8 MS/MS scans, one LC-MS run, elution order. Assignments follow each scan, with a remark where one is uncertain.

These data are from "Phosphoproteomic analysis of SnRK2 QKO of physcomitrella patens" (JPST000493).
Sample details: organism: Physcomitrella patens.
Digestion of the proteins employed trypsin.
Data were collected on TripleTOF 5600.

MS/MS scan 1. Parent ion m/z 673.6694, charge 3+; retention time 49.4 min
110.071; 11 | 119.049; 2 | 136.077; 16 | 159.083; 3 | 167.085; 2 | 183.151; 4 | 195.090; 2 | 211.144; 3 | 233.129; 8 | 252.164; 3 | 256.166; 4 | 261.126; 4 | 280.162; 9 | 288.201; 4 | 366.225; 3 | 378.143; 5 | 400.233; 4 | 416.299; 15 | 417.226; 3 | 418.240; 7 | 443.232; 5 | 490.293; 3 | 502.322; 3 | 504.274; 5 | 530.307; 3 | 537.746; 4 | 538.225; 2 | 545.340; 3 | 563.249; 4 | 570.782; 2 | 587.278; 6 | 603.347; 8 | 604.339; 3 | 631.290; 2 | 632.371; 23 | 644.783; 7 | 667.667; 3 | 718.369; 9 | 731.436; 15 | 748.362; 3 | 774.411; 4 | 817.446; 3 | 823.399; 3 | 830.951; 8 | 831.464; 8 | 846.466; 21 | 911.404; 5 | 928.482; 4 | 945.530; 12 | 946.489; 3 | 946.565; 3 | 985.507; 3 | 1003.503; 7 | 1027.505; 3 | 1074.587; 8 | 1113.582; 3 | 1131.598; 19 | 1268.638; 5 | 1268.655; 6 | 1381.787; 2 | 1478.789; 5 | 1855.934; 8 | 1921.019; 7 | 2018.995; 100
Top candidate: YPLS[Phospho]PLHGEVDVSEIRK 99%
Mods: phosphorylation on S4
Molecular formula: C87H140N23O30P
Calculated monoisotopic mass: 2017.9874 Da
Precursor mass error: -0.5 ppm
Observed mass: 2017.986 Da
Identified fragments: [(416.299, "y3"), (545.340, "y4"), (632.371, "y5"), (731.436, "y6"), (366.225, "y6^2+"), (846.466, "y7"), (945.530, "y8"), (1074.587, "y9"), (1131.598, "y10"), (1268.655, "y11"), (1478.789, "y13"), (823.399, "y14^2+"), (1855.934, "y16"), (928.482, "y16^2+"), (261.126, "b2"), (537.746, "b9^2+"), (587.278, "b10^2+"), (644.783, "b11^2+"), (1113.582, "y10-18"), (774.411, "y14-98^2+"), (830.951, "y15-98^2+"), (443.232, "b4-98"), (233.129, "a2"), (667.667, "precursor-18^3+"), (2018.995, "precursor"), (183.151, "internal-PL-28"), (211.144, "internal-PL"), (378.143, "internal-PLS[Phospho]"), (110.071, "H immonium"), (136.077, "Y immonium")]

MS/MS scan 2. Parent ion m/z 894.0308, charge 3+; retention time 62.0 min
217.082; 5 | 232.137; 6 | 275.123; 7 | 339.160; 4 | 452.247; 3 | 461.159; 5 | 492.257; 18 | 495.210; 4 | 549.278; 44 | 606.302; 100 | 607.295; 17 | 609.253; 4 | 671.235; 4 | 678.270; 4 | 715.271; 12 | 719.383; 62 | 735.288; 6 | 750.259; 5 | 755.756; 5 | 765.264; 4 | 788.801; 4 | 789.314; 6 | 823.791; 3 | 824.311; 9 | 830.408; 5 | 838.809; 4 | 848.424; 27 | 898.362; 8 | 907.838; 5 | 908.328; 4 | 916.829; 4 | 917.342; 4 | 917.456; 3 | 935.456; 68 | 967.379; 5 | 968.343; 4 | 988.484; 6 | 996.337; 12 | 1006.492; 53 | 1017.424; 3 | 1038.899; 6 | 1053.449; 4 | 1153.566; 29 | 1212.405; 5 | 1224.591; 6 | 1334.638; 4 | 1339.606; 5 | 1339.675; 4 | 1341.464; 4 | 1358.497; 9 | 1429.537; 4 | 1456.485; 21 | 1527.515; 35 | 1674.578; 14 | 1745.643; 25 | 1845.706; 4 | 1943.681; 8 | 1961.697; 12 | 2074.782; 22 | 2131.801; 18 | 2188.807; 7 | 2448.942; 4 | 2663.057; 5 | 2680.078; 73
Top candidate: HHGYNS[Phospho]GYSEEDAFASELGGPYGR 95%
Mods: phosphorylation on S6
Molecular formula: C113H155N32O43P
Calculated monoisotopic mass: 2679.0663 Da
Precursor mass error: +1.6 ppm
Observed mass: 2679.071 Da
Identified fragments: [(232.137, "y2"), (492.257, "y4"), (549.278, "y5"), (606.302, "y6"), (719.383, "y7"), (848.424, "y8"), (935.456, "y9"), (1006.492, "y10"), (1153.566, "y11"), (1224.591, "y12"), (275.123, "b2"), (495.210, "b4"), (609.253, "b5"), (996.337, "b8"), (1212.405, "b10"), (1341.464, "b11"), (671.235, "b11^2+"), (1456.485, "b12"), (1527.515, "b13"), (1674.578, "b14"), (1745.643, "b15"), (916.829, "b16^2+"), (1961.697, "b17"), (2074.782, "b18"), (2131.801, "b19"), (2188.807, "b20"), (2448.942, "b22"), (830.408, "y8-18"), (917.456, "y9-18"), (988.484, "y10-18"), (678.270, "b6-98"), (735.288, "b7-98"), (898.362, "b8-98"), (1358.497, "b12-98"), (1429.537, "b13-98"), (715.271, "b13-98^2+"), (755.756, "b13-17^2+"), (788.801, "b14-98^2+"), (908.328, "b16-17^2+"), (1943.681, "b17-18"), (1017.424, "b19-98^2+"), (968.343, "a8"), (2680.078, "precursor"), (217.082, "internal-SE")]

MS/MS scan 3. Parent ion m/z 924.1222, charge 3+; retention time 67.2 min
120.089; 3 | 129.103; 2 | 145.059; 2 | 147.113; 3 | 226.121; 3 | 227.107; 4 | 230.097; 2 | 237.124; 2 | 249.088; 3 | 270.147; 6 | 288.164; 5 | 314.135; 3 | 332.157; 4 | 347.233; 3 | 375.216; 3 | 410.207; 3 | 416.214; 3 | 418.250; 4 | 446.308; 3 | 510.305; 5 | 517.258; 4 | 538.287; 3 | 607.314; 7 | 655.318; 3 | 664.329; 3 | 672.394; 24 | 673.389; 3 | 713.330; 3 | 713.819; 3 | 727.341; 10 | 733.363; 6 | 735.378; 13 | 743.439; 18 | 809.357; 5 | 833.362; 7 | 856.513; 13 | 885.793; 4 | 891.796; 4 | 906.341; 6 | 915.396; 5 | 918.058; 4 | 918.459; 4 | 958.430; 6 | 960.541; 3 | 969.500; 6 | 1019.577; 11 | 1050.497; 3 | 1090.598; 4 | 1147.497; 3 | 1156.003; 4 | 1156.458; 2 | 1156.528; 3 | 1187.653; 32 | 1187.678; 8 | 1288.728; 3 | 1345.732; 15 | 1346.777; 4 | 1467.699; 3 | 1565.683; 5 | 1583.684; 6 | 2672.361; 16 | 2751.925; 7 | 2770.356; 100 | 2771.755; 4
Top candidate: S[Phospho]SLLHSQPKS[Phospho]TVGTPAYIAPEVLSK 50%; alternatively SS[Phospho]LLHSQPKS[Phospho]TVGTPAYIAPEVLSK 20%; alternatively SSLLHS[Phospho]QPKS[Phospho]TVGTPAYIAPEVLSK 10%; alternatively S[Phospho]SLLHSQPKST[Phospho]VGTPAYIAPEVLSK 10%
Too few site-determining ions to place the modification firmly.
Observed mass: 2769.345 Da
Identified fragments for the first candidate: [(147.113, "y1"), (347.233, "y3"), (672.394, "y6"), (743.439, "y7"), (856.513, "y8"), (1019.577, "y9"), (1090.598, "y10"), (1187.678, "y11"), (1288.728, "y12"), (1345.732, "y13"), (969.500, "y18^2+"), (833.362, "b7"), (1583.684, "b14"), (129.103, "y1-18"), (270.147, "b3-98"), (607.314, "b6-98"), (735.378, "b7-98"), (960.541, "b9-98"), (664.329, "b12-98^2+"), (1565.683, "b14-18"), (918.459, "precursor-17^3+"), (2770.356, "precursor")]

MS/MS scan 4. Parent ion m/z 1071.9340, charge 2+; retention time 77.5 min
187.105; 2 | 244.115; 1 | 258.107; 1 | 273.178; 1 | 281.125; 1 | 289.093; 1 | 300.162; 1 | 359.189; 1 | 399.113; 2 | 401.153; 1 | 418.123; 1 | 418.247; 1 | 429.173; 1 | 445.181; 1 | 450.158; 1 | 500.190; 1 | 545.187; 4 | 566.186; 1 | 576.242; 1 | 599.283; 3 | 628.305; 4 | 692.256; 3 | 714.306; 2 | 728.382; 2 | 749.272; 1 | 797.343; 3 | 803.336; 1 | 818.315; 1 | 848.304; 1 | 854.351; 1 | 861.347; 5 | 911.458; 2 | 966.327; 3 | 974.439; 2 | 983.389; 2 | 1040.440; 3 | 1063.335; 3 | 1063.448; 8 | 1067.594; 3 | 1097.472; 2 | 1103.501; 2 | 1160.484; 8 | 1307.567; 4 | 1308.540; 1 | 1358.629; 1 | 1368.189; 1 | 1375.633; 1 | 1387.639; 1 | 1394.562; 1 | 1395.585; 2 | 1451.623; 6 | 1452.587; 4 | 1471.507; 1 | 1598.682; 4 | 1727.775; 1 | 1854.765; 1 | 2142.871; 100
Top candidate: DGDQEFGSFGEIM[Oxidation]DM[Oxidation]YAAK 99%
Mods: oxidation on M13 and oxidation on M15
Molecular formula: C91H131N21O35S2
Calculated monoisotopic mass: 2141.8558 Da
Precursor mass error: -1.1 ppm
Observed mass: 2141.853 Da
Identified fragments: [(599.283, "y5"), (714.306, "y6"), (861.347, "y7"), (974.439, "y8"), (1160.484, "y10"), (1307.567, "y11"), (1451.623, "y13"), (1598.682, "y14"), (545.187, "b5"), (692.256, "b6"), (749.272, "b7"), (983.389, "b9"), (399.113, "b4-17"), (2142.871, "precursor")]

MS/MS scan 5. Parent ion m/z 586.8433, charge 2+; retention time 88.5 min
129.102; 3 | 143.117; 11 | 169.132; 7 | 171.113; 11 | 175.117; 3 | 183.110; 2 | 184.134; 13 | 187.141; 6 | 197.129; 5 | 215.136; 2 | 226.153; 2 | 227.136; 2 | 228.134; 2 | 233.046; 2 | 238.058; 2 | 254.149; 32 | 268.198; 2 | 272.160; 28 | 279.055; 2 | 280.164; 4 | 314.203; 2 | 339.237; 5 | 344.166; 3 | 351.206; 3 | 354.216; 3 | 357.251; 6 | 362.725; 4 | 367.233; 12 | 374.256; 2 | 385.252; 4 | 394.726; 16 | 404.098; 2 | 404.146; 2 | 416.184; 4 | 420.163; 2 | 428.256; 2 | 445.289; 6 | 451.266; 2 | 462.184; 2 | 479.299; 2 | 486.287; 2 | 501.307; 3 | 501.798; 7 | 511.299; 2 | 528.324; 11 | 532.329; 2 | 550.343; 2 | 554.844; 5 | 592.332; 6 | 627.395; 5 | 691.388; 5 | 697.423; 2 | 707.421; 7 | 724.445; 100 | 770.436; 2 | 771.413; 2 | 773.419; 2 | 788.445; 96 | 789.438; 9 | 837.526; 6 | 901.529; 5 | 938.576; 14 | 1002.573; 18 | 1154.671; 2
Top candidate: AVTIPVM[Oxidation]AKAR 99%
Mods: oxidation on M7
Molecular formula: C51H93N15O14S
Calculated monoisotopic mass: 1171.6747 Da
Precursor mass error: -2.3 ppm
Observed mass: 1171.672 Da
Identified fragments: [(175.117, "y1"), (374.256, "y3"), (445.289, "y4"), (592.332, "y5"), (691.388, "y6"), (788.445, "y7"), (394.726, "y7^2+"), (901.529, "y8"), (451.266, "y8^2+"), (1002.573, "y9"), (501.798, "y9^2+"), (171.113, "b2"), (272.160, "b3"), (385.252, "b4"), (428.256, "y4-17"), (528.324, "y5-64"), (627.395, "y6-64"), (724.445, "y7-64"), (771.413, "y7-17"), (362.725, "y7-64^2+"), (837.526, "y8-64"), (938.576, "y9-64"), (254.149, "b3-18"), (367.233, "b4-18"), (143.117, "a2"), (357.251, "a4"), (554.844, "precursor-64^2+"), (169.132, "internal-PV-28"), (197.129, "internal-PV"), (344.166, "internal-PVM[Oxidation]")]

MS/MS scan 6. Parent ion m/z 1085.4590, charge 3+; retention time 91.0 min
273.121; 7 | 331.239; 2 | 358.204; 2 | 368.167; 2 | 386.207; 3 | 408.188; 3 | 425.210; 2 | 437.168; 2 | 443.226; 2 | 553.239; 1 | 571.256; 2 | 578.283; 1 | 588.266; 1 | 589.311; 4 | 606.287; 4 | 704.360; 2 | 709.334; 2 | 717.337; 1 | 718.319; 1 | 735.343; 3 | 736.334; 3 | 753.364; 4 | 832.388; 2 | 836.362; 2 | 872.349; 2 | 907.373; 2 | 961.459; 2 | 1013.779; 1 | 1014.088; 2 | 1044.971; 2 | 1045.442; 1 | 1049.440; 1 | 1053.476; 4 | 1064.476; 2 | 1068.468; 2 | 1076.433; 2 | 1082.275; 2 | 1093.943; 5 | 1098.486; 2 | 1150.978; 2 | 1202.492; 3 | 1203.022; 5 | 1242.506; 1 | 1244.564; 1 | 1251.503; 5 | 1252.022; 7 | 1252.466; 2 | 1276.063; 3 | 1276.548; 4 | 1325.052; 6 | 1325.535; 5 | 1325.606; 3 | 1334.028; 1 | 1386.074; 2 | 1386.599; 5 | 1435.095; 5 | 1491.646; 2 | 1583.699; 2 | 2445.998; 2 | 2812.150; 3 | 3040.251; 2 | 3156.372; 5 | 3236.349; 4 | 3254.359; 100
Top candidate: SQGLGYFGGSNPFEAATM[Oxidation]GS[Phospho]THEQDEEALK 60%; alternatively SQGLGYFGGSNPFEAATM[Oxidation]GST[Phospho]HEQDEEALK 30%; alternatively SQGLGYFGGSNPFEAAT[Phospho]M[Oxidation]GSTHEQDEEALK 10%
Too few site-determining ions to place the modification firmly.
Observed mass: 3253.355 Da
Identified fragments for the first candidate: [(331.239, "y3"), (589.311, "y5"), (704.360, "y6"), (961.459, "y8"), (1098.486, "y9"), (907.373, "y16^2+"), (1045.442, "y18^2+"), (1093.943, "y19^2+"), (1150.978, "y20^2+"), (1251.503, "y23^2+"), (1325.052, "y24^2+"), (2812.150, "y25"), (1435.095, "y26^2+"), (1491.646, "y27^2+"), (273.121, "b3"), (386.207, "b4"), (443.226, "b5"), (606.287, "b6"), (753.364, "b7"), (1068.468, "b11"), (1583.699, "b16"), (408.188, "y7-17^2+"), (1325.606, "y12-98"), (1044.971, "y19-98^2+"), (1242.506, "y23-18^2+"), (1276.063, "y24-98^2+"), (1386.074, "y26-98^2+"), (425.210, "b5-18"), (735.343, "b7-18"), (736.334, "b7-17"), (3254.359, "precursor")]

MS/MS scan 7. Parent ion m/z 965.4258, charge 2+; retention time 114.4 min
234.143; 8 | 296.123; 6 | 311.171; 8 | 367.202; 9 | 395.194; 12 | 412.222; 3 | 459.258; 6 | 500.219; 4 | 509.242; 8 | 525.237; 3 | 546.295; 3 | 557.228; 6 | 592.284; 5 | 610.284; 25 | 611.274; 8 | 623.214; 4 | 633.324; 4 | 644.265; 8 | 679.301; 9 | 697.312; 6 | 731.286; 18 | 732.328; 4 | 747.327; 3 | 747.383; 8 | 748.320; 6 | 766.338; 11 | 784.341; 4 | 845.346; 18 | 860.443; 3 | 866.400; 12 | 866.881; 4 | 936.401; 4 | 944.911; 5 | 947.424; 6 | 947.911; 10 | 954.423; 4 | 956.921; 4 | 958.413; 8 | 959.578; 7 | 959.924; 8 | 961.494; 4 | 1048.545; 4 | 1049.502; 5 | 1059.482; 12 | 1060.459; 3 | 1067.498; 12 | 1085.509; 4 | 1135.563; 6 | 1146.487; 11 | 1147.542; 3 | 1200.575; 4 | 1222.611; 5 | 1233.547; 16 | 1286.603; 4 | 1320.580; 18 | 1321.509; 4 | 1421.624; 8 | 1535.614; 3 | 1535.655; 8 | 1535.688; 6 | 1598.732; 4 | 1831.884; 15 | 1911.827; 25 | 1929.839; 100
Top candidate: [Gln->pyro-Glu]-QSPVNTSSSTLNSSGS[Phospho]VSK 85%; alternatively [Gln->pyro-Glu]-QSPVNTSSSTLNSSGSVS[Phospho]K 10%
Too few site-determining ions to place the modification firmly.
Mods: cyclisation to pyroglutamate on the N-terminus and phosphorylation on S16
Molecular formula: C74H125N22O36P
Calculated monoisotopic mass: 1928.8364 Da
Precursor mass error: +0.3 ppm
Observed mass: 1928.837 Da
Identified fragments for the first candidate: [(234.143, "y2"), (500.219, "y4"), (557.228, "y5"), (644.265, "y6"), (731.286, "y7"), (845.346, "y8"), (958.413, "y9"), (1059.482, "y10"), (1146.487, "y11"), (1233.547, "y12"), (1320.580, "y13"), (1421.624, "y14"), (1535.655, "y15"), (866.400, "y17^2+"), (296.123, "b3"), (395.194, "b4"), (509.242, "b5"), (610.284, "b6"), (697.312, "b7"), (784.341, "b8"), (1085.509, "b11"), (1286.603, "b13"), (459.258, "y5-98"), (546.295, "y6-98"), (633.324, "y7-98"), (860.443, "y9-98"), (961.494, "y10-98"), (1048.545, "y11-98"), (1135.563, "y12-98"), (1222.611, "y13-98"), (592.284, "b6-18"), (679.301, "b7-18"), (766.338, "b8-18"), (954.423, "b10-18"), (1067.498, "b11-18"), (1598.732, "b17-98"), (956.921, "precursor-17^2+"), (1929.839, "precursor"), (311.171, "internal-PVN"), (412.222, "internal-PVNT")]

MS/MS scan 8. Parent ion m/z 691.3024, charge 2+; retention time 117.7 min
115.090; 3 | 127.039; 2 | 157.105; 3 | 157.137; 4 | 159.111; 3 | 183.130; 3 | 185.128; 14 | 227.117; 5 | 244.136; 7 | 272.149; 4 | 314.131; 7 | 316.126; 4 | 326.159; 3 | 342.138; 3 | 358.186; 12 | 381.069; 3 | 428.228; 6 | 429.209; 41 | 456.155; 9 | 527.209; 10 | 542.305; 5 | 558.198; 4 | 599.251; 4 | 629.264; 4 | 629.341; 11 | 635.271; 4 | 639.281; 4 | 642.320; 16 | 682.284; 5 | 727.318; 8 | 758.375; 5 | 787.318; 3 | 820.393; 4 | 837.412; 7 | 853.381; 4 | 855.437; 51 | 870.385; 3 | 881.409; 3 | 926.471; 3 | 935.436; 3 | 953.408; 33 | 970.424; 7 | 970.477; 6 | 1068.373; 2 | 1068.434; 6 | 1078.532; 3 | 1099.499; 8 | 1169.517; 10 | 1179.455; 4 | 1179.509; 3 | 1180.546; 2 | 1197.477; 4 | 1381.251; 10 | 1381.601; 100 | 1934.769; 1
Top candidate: LAEDPESLAGGS[Phospho]R 99%
Mods: phosphorylation on S12
Molecular formula: C53H89N16O25P
Calculated monoisotopic mass: 1380.5922 Da
Precursor mass error: -1.4 ppm
Observed mass: 1380.590 Da
Identified fragments: [(456.155, "y4"), (727.318, "y7"), (953.408, "y9"), (1068.434, "y10"), (1197.477, "y11"), (599.251, "y11^2+"), (185.128, "b2"), (244.136, "y2-98"), (358.186, "y4-98"), (542.305, "y6-98"), (629.341, "y7-98"), (758.375, "y8-98"), (855.437, "y9-98"), (428.228, "y9-98^2+"), (970.477, "y10-98"), (1099.499, "y11-98"), (1179.455, "y11-18"), (837.412, "b8-18"), (642.320, "precursor-98^2+"), (1381.601, "precursor")]